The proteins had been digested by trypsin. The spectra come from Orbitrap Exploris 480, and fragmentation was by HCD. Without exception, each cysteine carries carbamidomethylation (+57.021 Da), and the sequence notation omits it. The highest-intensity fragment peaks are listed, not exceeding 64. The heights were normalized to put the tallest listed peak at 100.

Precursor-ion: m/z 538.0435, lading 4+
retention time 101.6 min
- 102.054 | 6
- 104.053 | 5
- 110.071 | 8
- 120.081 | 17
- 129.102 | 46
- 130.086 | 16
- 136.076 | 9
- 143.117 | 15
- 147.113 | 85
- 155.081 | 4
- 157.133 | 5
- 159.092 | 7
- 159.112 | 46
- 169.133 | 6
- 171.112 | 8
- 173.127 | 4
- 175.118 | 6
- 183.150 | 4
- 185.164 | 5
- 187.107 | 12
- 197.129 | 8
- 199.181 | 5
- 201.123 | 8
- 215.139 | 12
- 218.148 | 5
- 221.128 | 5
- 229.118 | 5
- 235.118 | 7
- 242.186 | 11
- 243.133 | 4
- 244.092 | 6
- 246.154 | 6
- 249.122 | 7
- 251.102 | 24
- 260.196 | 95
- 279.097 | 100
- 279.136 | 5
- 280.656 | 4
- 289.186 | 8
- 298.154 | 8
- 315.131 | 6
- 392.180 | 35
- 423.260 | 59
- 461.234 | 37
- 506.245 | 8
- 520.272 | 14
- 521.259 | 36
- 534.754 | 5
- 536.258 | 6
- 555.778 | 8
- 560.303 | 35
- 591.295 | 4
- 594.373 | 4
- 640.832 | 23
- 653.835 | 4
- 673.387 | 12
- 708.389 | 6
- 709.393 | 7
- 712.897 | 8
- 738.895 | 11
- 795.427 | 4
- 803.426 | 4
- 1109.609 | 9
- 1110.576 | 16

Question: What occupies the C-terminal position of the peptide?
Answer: Lysine, written K.

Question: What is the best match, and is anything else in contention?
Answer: GIPHMPNPSHIVPVLVGDAAK, firm, 99%

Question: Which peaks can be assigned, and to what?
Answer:
147.113 y1
218.148 y2
289.186 y3
461.234 y5
560.303 y6
280.656 y6^2+
673.387 y7
171.112 b2
536.258 b5
534.754 b10^2+
591.295 b11^2+
640.832 b12^2+
738.895 b14^2+
795.427 b15^2+
129.102 y1-H2O
130.086 y1-NH3
201.123 y2-NH3
143.117 a2
244.092 internal-GDA
315.131 internal-GDAA
104.053 M immonium
110.071 H immonium

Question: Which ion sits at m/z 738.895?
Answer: m/z 738.895: b14^2+, the first 14 residues (GIPHMPNPSHIVPV), charge 2+.

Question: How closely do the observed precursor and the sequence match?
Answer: Theoretical m/z 538.0451; mass error -3.0 ppm.

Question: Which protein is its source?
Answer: 5-aminolevulinate synthase (hemA, Q1M8W6, Rhizobium johnstonii), residues 319 to 339 (other genes whose proteins hold it: 9).

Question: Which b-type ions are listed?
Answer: b2, b5, b10, b11, b12, b14 and b15.